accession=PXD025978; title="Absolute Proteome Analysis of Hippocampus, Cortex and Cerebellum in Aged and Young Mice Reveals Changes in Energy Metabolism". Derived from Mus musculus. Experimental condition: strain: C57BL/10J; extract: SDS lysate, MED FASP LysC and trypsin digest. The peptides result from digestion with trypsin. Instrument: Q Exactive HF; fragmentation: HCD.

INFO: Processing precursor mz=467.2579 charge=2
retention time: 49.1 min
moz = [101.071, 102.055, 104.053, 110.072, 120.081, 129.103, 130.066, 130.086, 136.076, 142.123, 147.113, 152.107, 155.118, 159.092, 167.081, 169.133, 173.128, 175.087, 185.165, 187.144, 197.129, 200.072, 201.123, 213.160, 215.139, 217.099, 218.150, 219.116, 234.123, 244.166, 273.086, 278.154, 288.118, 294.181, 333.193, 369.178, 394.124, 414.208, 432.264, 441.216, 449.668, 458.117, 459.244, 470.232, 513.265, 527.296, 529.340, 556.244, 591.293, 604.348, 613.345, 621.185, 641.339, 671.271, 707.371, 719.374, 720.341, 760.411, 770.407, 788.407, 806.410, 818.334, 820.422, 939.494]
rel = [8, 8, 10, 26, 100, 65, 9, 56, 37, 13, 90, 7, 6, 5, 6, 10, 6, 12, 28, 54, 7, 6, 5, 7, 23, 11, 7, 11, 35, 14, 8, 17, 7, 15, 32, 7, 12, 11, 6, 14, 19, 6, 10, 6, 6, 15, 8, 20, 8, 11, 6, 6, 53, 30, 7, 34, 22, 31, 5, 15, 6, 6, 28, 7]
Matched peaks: y1-18 129.103 | y1-17 130.086 | y1 147.113 | immonium W 159.092 | a2 187.144 | b2-18 197.129 | b2 215.139 | internal TDA 288.118 | y2 333.193 | y3 432.264 | y5 604.348 | y6 719.374 | y7 820.422
First choice: LTDATVWK
Match confidence: very high
Other candidates: n/a
PTMs: none; Precursor mass error: +4.8 ppm; Matched intensity: 36%; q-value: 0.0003; Protein: Sodium- and chloride-dependent glycine transporter 2 (Slc6a5, Q761V0); Protein's organism: Mus musculus; Measured neutral mass: 932.501 Da